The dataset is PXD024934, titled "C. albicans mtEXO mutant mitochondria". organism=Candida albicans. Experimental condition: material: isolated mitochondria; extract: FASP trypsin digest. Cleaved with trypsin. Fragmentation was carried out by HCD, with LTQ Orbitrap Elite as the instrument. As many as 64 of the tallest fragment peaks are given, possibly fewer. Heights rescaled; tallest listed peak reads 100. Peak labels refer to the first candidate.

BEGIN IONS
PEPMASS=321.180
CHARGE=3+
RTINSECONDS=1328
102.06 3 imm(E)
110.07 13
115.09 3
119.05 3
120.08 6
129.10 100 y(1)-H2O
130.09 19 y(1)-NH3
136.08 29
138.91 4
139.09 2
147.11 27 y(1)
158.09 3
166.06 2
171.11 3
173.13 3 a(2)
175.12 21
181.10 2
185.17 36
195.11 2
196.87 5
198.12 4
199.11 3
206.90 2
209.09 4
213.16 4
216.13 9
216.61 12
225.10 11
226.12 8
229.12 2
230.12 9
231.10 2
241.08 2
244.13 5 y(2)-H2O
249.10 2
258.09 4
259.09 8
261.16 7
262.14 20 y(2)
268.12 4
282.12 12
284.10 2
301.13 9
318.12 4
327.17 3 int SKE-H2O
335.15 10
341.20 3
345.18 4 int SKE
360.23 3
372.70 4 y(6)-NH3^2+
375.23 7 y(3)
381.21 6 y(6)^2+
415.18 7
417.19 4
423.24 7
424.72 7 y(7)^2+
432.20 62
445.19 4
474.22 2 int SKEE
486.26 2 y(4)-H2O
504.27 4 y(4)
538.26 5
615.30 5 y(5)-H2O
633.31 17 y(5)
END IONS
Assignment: LSKEEIDK 99%
Formula: C41H72N10O16
Calculated monoisotopic mass: 960.5128 Da
Cleavages seen: 7 of 7
Organism: Candida albicans
Neutral mass: 960.518 Da
Order not shown by the fragments: none